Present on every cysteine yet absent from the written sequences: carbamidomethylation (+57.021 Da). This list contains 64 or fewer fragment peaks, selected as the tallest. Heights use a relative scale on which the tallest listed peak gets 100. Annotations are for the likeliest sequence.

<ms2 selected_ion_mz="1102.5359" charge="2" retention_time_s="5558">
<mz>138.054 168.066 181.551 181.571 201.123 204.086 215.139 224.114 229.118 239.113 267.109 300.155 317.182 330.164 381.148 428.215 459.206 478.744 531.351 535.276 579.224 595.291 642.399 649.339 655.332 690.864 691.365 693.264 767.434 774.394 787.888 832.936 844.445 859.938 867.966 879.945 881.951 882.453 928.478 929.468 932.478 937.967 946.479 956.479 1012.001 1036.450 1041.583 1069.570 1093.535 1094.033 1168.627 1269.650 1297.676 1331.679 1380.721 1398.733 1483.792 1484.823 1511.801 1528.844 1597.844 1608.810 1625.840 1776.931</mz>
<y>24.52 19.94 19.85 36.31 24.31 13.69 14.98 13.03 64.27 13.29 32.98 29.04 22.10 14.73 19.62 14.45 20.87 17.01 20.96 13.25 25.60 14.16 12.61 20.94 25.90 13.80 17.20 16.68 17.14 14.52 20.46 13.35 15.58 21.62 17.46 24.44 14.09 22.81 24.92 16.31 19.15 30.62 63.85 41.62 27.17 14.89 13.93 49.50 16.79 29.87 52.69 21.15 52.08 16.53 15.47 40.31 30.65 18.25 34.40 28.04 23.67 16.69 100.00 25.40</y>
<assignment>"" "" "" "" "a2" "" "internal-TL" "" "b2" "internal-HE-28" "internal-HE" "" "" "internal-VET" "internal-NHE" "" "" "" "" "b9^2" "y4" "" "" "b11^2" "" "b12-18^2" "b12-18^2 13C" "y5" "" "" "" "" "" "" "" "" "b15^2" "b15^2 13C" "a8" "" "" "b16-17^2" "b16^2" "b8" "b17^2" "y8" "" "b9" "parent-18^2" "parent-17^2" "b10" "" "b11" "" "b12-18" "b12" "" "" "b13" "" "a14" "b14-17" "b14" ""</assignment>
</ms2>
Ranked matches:
1) IDQTRENVLVETLNHEMY [very high]
Elemental formula: C94H150N26O33S
Mass error: -0.3 ppm
Explained intensity: 60%
Observed mass: 2203.057 Da
Order not fixed by the main ion series: I1-D2, Q3-V8

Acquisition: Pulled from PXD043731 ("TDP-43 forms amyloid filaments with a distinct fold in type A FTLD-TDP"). Origin (species): Homo sapiens. Proteolytic enzyme: chymotrypsin. Which instrument and fragmentation? Orbitrap Eclipse and HCD.